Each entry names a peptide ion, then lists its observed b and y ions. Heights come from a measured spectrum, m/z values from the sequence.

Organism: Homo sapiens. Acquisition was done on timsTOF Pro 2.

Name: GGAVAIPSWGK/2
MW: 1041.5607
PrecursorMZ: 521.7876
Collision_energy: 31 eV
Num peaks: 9
285.156 57 b4
356.193 34 b5
390.214 45 y3
469.277 20 b6
477.246 40 y4
574.298 100 y5
687.382 54 y6
758.420 96 y7
857.488 14 y8

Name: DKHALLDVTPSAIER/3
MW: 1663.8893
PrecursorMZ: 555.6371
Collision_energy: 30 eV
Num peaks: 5
336.687 82 y6++
417.246 88 y3
575.315 99 y5
672.367 100 y6
773.415 30 y7

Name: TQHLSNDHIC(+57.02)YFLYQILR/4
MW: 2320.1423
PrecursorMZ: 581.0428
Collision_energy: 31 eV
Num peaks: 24
288.203 20 y2
346.708 27 y5++
367.172 22 b3
401.287 32 y3
467.212 19 b8++
480.257 13 b4
523.754 28 b9++
529.346 100 y4
603.770 67 b10++
638.331 15 y9++
681.331 21 b6
685.301 43 b11++
692.409 71 y5
694.873 4 y10++
758.836 55 b12++
796.358 19 b7
805.493 33 y6
815.378 57 b13++
933.417 12 b8
977.996 28 y15++
1046.501 23 b9
1046.525 12 y16++
1110.555 2 y17++
1206.532 9 b10

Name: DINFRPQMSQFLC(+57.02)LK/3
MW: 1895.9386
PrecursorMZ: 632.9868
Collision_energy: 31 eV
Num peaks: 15
260.197 62 y2
420.228 34 y3
533.312 56 y4
626.315 51 y10++
646.331 20 b5
680.380 40 y5
704.365 54 y11++
777.900 48 y12++
808.439 35 y6
834.921 100 y13++
871.442 47 b7
895.471 41 y7
1002.483 27 b8
1217.573 19 b10
1251.622 21 y10

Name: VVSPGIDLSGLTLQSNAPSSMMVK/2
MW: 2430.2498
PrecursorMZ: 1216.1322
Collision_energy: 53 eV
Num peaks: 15
286.176 72 b3
440.250 40 b5
553.334 100 b6
668.361 26 b7
779.379 60 y7
781.445 61 b8
868.477 43 b9
925.499 61 b10
964.459 76 y9
1038.583 62 b11
1051.491 72 y10
1139.631 66 b12
1380.773 52 b14
1393.681 93 y13
1652.885 9 b17

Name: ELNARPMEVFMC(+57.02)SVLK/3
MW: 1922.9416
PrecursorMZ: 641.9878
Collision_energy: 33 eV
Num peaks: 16
442.722 53 y7++
446.297 46 y4
520.763 43 b9++
556.778 4 y9++
584.315 32 b5
606.328 39 y5
737.368 100 y6
784.393 27 y13++
812.408 20 b7
841.415 40 y14++
884.437 84 y7
897.957 13 y15++
941.451 52 b8
983.505 12 y8
1040.519 28 b9
1340.641 24 y11